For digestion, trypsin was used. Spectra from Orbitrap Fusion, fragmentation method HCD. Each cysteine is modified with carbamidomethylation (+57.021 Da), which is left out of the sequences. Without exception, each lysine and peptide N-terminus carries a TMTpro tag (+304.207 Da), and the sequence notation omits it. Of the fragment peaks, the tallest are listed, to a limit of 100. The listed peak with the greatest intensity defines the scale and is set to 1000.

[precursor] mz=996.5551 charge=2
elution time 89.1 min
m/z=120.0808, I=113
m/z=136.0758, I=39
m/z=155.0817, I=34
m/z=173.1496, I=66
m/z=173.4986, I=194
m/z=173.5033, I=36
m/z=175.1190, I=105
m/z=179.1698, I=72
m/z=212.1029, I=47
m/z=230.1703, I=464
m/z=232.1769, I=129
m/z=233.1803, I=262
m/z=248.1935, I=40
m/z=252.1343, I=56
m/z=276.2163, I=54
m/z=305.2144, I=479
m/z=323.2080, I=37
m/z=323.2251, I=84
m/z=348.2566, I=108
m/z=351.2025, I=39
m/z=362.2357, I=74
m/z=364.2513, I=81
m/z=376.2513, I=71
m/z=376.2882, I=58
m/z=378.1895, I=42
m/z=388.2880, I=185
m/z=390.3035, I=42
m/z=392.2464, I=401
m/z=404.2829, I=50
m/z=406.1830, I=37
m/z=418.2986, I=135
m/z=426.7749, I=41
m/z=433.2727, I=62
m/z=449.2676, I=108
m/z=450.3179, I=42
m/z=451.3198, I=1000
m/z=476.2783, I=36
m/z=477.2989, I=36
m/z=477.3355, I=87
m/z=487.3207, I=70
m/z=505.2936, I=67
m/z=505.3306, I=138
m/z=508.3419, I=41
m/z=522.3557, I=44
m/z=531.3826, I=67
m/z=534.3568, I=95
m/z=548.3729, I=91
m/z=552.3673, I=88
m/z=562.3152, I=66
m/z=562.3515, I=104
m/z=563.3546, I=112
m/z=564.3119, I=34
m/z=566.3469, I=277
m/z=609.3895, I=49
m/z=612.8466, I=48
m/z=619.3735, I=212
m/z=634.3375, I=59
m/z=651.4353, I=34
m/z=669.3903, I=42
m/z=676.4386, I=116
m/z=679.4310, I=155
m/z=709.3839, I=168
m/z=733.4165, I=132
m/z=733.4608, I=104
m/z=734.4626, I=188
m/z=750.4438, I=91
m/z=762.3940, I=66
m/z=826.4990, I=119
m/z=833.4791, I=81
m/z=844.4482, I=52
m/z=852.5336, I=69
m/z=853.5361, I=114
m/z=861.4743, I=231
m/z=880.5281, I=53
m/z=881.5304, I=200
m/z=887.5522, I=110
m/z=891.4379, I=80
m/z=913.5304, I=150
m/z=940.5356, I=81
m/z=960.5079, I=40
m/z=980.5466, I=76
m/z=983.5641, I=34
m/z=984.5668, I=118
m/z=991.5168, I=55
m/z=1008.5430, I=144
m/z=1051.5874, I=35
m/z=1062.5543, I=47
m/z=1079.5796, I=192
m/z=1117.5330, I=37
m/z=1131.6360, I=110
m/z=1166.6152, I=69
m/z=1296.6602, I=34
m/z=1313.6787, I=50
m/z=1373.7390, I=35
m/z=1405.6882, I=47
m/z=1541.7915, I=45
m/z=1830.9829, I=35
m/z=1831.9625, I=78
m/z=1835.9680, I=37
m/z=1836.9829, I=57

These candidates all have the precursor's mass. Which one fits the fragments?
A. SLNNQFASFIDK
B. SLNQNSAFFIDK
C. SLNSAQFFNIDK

It's A: SLNNQFASFIDK. b and y ions matched in the spectrum: 18 for A, 13 for B and 10 for C.

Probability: 99%
Annotated peaks: y1 = 451.32, intact tag = 305.21, b1 = 392.25, y2 = 566.35, b5 = 861.47, b3 = 619.37, b7 = 1079.58, y3 = 679.43, y5 = 913.53, b6 = 1008.54, b2 = 505.33, b4 = 733.42, y4 = 826.50, y6 = 984.57, immonium F = 120.08, y7 = 1131.64, a2 = 477.34, a5 = 833.48, a1 = 364.25, a6 = 980.55, b2-H2O = 487.32, b8 = 1166.62, b6-NH3 = 991.52, b5-NH3 = 844.45, b9 = 1313.68, b7-NH3 = 1062.55, b11 = 1541.79, a7 = 1051.59, y9 = 1373.74, b9-NH3 = 1296.66